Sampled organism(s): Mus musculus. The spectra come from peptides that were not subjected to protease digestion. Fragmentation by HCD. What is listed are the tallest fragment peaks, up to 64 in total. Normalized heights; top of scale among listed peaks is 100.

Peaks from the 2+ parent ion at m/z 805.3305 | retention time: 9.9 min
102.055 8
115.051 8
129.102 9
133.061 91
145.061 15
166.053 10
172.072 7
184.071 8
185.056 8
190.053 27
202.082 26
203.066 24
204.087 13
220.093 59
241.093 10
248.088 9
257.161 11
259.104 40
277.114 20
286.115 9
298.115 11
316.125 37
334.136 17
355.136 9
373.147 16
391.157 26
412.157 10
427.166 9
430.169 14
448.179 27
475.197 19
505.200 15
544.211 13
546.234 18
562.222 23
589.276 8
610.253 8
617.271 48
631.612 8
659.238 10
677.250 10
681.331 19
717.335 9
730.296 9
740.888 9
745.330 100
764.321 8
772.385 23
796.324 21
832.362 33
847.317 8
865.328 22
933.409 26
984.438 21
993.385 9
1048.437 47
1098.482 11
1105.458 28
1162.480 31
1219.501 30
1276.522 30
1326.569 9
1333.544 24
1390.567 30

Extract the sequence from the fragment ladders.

A neutral mass of 1608.646 Da follows from the precursor at m/z 805.3305 with charge 2+.

Starting from water plus a proton (19.018), the y series reads from the C-terminus:
y1 133.061: +114.043 = N
y2 220.093: +87.032 = S
y3 277.114: +57.021 = G
y4 334.136: +57.022 = G
y5 391.157: +57.021 = G
y6 448.179: +57.022 = G
y7 505.200: +57.021 = G
y8 562.222: +57.022 = G
y9 677.250: +115.028 = D
y11 865.328: +188.078 = possibly G + M, or S + T (order not shown)
y12 993.385: +128.057 = Q
Gap between the last y ion and the whole peptide (MH+): 616.27 = an unread stretch

Stepping through the b ions from the N-terminus, beginning from a proton (1.007):
b1 190.053: +189.046 = M(+15.99) with the terminal +42.01
b3 475.197: +285.144 = possibly E + R, or V + W (order not shown)
b4 546.234: +71.037 = A
b5 617.271: +71.037 = A
b6 745.330: +128.059 = Q
b7 832.362: +87.032 = S
b8 933.409: +101.047 = T
b9 1048.437: +115.028 = D
b10 1105.458: +57.021 = G
b11 1162.480: +57.022 = G
b12 1219.501: +57.021 = G
b13 1276.522: +57.021 = G
b14 1333.544: +57.022 = G
b15 1390.567: +57.023 = G
Delta mass, final b ion to full peptide (MH+ minus water): 201.08 = possibly N + S (order not shown)

Result: [+42.0106]-M[+15.9949][gap 285.144]AAQSTDGGGGGGSN, incomplete where a mass is shown.

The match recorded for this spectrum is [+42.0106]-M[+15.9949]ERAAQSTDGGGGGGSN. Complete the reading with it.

285.144 = ER (calculated 285.144)
Total: 1608.643 Da calculated, 1608.646 Da from the precursor.

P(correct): 99%
Annotation: 133.061 y1 | 220.093 y2 | 277.114 y3 | 334.136 y4 | 391.157 y5 | 448.179 y6 | 505.200 y7 | 562.222 y8 | 677.250 y9 | 865.328 y11 | 993.385 y12 | 190.053 b1 | 475.197 b3 | 546.234 b4 | 617.271 b5 | 745.330 b6 | 832.362 b7 | 933.409 b8 | 1048.437 b9 | 1105.458 b10 | 1162.480 b11 | 1219.501 b12 | 610.253 b12++ | 1276.522 b13 | 1333.544 b14 | 1390.567 b15 | 115.051 y1-H2O | 202.082 y2-H2O | 203.066 y2-NH3 | 259.104 y3-H2O | 316.125 y4-H2O | 373.147 y5-H2O | 430.169 y6-H2O | 544.211 y8-H2O | 659.238 y9-H2O | 847.317 y11-H2O | 681.331 b6-CH4SO | 984.438 b9-CH4SO | 1098.482 b11-CH4SO | 1326.569 b15-CH4SO | 730.296 b16-H2O++ | 589.276 a5 | 717.335 a6 | 796.324 precursor-H2O++ | 145.061 int GS | 172.072 int GGG | 102.055 immonium E